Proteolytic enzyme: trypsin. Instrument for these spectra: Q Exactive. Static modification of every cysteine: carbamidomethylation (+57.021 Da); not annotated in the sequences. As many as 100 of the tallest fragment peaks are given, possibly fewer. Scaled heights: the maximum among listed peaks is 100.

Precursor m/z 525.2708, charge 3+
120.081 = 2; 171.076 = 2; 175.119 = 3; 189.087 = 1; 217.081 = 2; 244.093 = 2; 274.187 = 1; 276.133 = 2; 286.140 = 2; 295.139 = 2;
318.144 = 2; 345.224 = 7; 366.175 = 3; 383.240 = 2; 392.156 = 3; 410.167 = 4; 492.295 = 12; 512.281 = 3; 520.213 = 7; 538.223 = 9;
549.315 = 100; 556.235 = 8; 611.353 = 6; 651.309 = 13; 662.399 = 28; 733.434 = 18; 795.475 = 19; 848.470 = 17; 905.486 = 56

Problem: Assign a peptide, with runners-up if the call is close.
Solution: EGGPSQIGDALGFAVR
Conf.: high

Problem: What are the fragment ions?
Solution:
120.08 immonium F
175.12 y(1)
244.09 b(3)
274.19 y(2)
276.13 internal GFA
286.14 internal IGD
345.22 y(3)
410.17 b(5)-H2O
492.30 y(4)
538.22 b(6)-H2O
549.32 y(5)
556.24 b(6)
651.31 b(7)-H2O
662.40 y(6)
733.43 y(7)
848.47 y(8)
905.49 y(9)

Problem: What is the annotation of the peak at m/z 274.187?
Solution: The ion y(2) accounts for m/z 274.187: the last 2 residues (VR), charge 1+.

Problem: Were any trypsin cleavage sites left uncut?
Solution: No.